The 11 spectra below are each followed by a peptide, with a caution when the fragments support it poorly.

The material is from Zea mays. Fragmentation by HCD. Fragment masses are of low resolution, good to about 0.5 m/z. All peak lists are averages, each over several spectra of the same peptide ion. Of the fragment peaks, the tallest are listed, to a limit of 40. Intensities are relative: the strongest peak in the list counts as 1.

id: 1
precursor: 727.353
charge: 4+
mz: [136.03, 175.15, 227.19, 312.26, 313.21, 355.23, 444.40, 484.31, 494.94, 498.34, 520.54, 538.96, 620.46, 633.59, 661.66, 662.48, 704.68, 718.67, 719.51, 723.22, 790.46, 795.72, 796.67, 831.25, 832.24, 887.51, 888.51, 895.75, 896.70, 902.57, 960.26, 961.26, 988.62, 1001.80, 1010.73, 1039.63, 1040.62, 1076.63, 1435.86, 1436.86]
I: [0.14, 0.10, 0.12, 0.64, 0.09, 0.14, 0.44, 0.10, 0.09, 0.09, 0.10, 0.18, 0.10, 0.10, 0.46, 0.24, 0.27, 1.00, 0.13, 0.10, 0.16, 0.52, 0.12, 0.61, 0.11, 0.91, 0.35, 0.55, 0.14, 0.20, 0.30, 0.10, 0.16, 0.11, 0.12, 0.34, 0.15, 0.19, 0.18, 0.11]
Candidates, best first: {"RTLSTLTEHPEGLPGAEETPEYADHR": "firm"}
Calculated mass: 2905.3842 Da
Backbone bonds with an ion: 13 of 25
Peak labels: Y immonium = 136.03, y1 = 175.15, y2 = 312.26, y7^2 = 444.40, y8^2 = 494.94, y4 = 498.34, b9^2 = 520.54, b11^2 = 633.59, b13^2 = 718.67, prec-18^4 = 723.22, y6 = 790.46, b15^2 = 795.72, b16^2 = 831.25, y7 = 887.51, y7 M+1 = 888.51, b17^2 = 895.75, b8 = 902.57, b18^2 = 960.26, y8 = 988.62, b19-18^2 = 1001.80, b19^2 = 1010.73, b9 = 1039.63, b9 M+1 = 1040.62, b13 = 1435.86, b13 M+1 = 1436.86

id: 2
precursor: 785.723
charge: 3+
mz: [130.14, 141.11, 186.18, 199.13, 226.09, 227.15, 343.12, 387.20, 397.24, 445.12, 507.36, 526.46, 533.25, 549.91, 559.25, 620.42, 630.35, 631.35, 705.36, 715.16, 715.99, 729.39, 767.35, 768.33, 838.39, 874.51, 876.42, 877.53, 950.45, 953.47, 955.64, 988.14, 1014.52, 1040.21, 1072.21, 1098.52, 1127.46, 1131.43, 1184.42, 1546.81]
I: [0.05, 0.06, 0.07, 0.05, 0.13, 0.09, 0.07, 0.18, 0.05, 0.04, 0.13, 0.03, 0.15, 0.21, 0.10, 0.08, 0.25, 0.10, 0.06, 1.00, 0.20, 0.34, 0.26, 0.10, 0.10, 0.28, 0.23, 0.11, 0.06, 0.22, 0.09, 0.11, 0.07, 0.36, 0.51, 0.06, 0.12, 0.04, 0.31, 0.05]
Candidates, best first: {"VIPAGAVHGDDYM(ox)HFVAGDLVR": "good"}
Calculated mass: 2354.1478 Da
Backbone bonds with an ion: 9 of 21
Peak labels: y3 = 387.20, y9^2 = 507.36, y5 = 559.25, y6 = 630.35, y6 M+1 = 631.35, y20^3 = 715.16, y7 = 729.39, y15^2 = 874.51, y8 = 876.42, y8 M+1 = 877.53, y17-18^2 = 950.45, y18^2 = 988.14, y20^2 = 1072.21

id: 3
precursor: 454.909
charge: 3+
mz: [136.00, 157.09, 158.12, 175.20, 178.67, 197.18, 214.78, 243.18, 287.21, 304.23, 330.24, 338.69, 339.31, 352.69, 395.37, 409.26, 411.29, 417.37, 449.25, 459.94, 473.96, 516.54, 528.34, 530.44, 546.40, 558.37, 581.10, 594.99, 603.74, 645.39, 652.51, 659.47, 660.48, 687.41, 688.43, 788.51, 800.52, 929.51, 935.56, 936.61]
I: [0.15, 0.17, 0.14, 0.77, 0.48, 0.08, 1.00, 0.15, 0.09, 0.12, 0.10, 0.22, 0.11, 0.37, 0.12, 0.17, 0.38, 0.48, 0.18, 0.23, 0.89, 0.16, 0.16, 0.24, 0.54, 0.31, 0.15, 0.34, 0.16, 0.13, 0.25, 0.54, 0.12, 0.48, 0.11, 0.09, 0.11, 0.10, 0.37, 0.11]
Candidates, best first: {"RRDFELELER": "firm"}
Calculated mass: 1361.7052 Da
Backbone bonds with an ion: 8 of 9
Peak labels: b2^2 or y1-18 = 157.09, y1 = 175.20, b3^2 = 214.78, y2-17 = 287.21, y2 = 304.23, y5^2 = 330.24, b5^2 = 352.69, b6^2 = 409.26, b3-17 = 411.29, y3 = 417.37, prec-18^3 = 449.25, b7^2 = 473.96, y4-18 = 528.34, b8^2 = 530.44, y4 = 546.40, b4-17 = 558.37, b9^2 = 594.99, y9^2 = 603.74, y5 = 659.47, y5 M+1 = 660.48, y6 = 788.51, b6-17 = 800.52, b7-17 = 929.51, y7 = 935.56, y7 M+1 = 936.61

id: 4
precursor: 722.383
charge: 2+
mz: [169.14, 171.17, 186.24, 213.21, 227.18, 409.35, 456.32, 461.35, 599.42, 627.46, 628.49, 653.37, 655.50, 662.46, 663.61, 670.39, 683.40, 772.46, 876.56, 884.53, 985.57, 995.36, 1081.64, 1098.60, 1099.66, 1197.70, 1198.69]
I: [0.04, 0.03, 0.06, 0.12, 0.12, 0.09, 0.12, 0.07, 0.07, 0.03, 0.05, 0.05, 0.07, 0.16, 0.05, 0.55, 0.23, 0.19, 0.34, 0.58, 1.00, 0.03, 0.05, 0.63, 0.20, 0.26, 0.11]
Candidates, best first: {"VFVLTLTGDGEHR": "good"}
Calculated mass: 1442.7518 Da
Backbone bonds with an ion: 5 of 12
Peak labels: y11^2 = 599.42, y6-17 = 653.37, b6-18 = 655.50, y6 = 670.39, y8 = 884.53, y9 = 985.57, y10-17 = 1081.64, y10 = 1098.60, y10 M+1 = 1099.66, y11 = 1197.70, y11 M+1 = 1198.69

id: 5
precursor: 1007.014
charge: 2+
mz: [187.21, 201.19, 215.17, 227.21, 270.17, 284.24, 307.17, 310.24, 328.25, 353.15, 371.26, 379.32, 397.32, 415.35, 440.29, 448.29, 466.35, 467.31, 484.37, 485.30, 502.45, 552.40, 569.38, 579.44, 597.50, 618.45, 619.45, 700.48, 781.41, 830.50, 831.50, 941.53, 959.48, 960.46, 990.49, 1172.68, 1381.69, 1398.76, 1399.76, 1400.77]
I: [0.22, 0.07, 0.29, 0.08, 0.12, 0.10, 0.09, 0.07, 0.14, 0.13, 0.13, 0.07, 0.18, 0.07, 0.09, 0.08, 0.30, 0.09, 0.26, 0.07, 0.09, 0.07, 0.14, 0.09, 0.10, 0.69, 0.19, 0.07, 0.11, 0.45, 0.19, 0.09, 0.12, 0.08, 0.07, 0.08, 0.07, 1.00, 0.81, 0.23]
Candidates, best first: {"TLLSSIPENVEPDPTLC(cam)K": "firm"}
Calculated mass: 2012.0136 Da
Backbone bonds with an ion: 10 of 17
Peak labels: a2 = 187.21, b2 = 215.17, y2 = 307.17, b3-18 = 310.24, b3 = 328.25, b4-18 = 397.32, b4 = 415.35, b5-18 = 484.37, b5 = 502.45, b6-18 = 597.50, y5 = 618.45, y5 M+1 = 619.45, y7 = 830.50, y7 M+1 = 831.50, y8-18 = 941.53, y8 = 959.48, y8 M+1 = 960.46, y10 = 1172.68, y12-17 = 1381.69, y12 = 1398.76, y12 M+1 = 1399.76

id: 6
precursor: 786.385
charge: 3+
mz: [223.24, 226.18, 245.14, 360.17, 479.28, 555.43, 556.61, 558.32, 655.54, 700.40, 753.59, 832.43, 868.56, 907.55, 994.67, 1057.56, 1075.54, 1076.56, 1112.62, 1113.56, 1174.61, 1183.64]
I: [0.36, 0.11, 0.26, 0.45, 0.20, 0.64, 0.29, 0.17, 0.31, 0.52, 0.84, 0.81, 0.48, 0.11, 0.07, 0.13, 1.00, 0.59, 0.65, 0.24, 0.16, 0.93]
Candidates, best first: {"RIDAVVVDEDAVGSVDQPGC(cam)GAK": "good"}
Calculated mass: 2356.1329 Da
Backbone bonds with an ion: 7 of 22
Peak labels: b5 = 555.43, b5 M+1 = 556.61, y7-17 = 700.40, b7 = 753.59, y8 = 832.43, b8 = 868.56, y11-18 = 1057.56, y11 = 1075.54, y11 M+1 = 1076.56, b10 = 1112.62, b10 M+1 = 1113.56, y12 = 1174.61, b11 = 1183.64

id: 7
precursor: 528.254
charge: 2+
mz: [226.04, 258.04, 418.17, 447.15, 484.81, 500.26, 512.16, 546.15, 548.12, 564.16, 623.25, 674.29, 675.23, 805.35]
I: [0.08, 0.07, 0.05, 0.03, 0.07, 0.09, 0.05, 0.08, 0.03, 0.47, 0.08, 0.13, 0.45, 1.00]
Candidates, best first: {"SYLQNSTDK": "firm"}
Calculated mass: 1054.4931 Da
Backbone bonds with an ion: 4 of 8
Peak labels: y4^2 = 226.04, y8^2 = 484.81, y5-18 = 546.15, y5 = 564.16, y6-18 = 674.29, b6-18 or y6-17 = 675.23, y7 = 805.35

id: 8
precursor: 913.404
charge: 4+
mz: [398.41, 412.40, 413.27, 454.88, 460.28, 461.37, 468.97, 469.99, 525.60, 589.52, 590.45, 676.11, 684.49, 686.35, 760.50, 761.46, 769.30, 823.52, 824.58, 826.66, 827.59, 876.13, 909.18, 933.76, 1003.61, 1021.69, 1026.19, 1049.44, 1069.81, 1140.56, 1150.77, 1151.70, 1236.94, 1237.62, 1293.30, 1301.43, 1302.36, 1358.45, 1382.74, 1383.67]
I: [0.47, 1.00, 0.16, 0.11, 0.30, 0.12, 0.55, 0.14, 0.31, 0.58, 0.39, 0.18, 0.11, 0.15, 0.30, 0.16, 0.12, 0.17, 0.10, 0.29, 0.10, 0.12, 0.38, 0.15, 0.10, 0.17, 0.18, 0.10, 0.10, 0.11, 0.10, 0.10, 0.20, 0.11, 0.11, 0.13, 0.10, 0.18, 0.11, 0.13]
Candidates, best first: {"RSTDEPHLLEGDADDVDTSTIGAN(deam)HDQPGENSEK": "fair", "RSTDEPHLLEGDADDVDTSTIGANHDQPGEN(deam)SEK": "speculative", "RSTDEPHLLEGDADDVDTSTIGANHDQ(deam)PGENSEK": "speculative"}
Peak labels (first sequence): b7^2 = 412.40, b4 = 460.28, b4 M+1 = 461.37, b8^2 = 468.97, b9^2 = 525.60, b12^2 = 676.11, b6 = 686.35, y7 = 760.50, y7 M+1 = 761.46, b14^2 = 769.30, b7 = 823.52, b7 M+1 = 824.58, b15^2 = 826.66, b16^2 = 876.13, prec-18^4 = 909.18, b17^2 = 933.76, y9 = 1003.61, a9 or y29^3 = 1021.69, y10 = 1140.56, y24^2 = 1236.94, y26^2 = 1358.45, y13 = 1383.67

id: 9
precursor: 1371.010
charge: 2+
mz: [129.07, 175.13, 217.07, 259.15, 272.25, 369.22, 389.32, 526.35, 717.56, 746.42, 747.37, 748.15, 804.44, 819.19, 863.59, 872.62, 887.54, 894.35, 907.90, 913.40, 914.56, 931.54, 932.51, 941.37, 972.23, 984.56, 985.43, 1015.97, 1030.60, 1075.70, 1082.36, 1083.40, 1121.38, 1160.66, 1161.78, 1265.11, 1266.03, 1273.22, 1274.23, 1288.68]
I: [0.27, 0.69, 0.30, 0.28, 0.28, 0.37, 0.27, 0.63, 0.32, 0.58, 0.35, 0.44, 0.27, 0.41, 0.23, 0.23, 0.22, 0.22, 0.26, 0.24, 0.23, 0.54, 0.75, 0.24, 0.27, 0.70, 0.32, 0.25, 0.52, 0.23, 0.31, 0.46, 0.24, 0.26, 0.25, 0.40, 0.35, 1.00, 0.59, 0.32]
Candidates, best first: {"SEEEEES(ph)S(ph)EEQEEVGQGYHTIR": "tentative", "S(ph)EEEEESS(ph)EEQEEVGQGYHTIR": "speculative", "S(ph)EEEEES(ph)SEEQEEVGQGYHTIR": "speculative"}
Peak labels (first sequence): y1 = 175.13, b2 = 217.07, y3 = 389.32, y4 = 526.35, y6 = 746.42, y6 M+1 = 747.37, y15-98^2 = 872.62, y8 = 931.54, y9 = 1030.60, y11 = 1288.68

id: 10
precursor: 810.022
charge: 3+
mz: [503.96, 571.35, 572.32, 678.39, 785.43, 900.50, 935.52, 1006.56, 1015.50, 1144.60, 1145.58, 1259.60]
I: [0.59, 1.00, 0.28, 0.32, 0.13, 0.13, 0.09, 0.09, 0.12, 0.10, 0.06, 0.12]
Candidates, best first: {"RQQQHQEAYDEDDDVPGGGQR": "good"}
Calculated mass: 2427.0436 Da
Backbone bonds with an ion: 9 of 20
Peak labels: b8^2 = 503.96, y6 = 571.35, y6 M+1 = 572.32, b5 = 678.39, y8 = 785.43, y9 = 900.50, b7 = 935.52, b8 = 1006.56, y10 = 1015.50, y11 = 1144.60, y11 M+1 = 1145.58, y12 = 1259.60

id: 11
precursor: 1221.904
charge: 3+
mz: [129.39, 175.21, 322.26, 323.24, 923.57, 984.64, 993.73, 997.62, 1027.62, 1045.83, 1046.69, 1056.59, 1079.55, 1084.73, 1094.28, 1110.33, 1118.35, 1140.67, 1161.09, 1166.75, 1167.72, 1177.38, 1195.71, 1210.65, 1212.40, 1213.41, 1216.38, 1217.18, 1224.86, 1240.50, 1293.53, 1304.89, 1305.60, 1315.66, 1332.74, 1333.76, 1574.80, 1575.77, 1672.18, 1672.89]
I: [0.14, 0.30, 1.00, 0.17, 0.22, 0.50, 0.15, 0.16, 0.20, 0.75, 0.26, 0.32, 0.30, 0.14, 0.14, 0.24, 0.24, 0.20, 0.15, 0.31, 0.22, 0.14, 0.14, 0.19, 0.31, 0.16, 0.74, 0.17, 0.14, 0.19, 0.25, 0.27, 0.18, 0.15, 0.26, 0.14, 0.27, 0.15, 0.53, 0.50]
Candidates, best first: {"SPEVWDRADEFIPERFDLEGPVPNESNTDFR": "good"}
Calculated mass: 3662.6914 Da
Backbone bonds with an ion: 10 of 30
Peak labels: y1 = 175.21, y2 = 322.26, b8-18 = 923.57, y25^3 = 984.64, b17^2 = 1045.83, b9 = 1056.59, y9 = 1079.55, y27^3 = 1084.73, y19^2 = 1110.33, b19^2 or y20^2 = 1166.75, prec-18^3 = 1216.38, y21^2 = 1240.50, b22^2 = 1293.53, y22^2 = 1304.89, b11-17 or y12-17 = 1315.66, y12 = 1332.74, y12 M+1 = 1333.76, y14 = 1574.80, y14 M+1 = 1575.77, b29^2 = 1672.18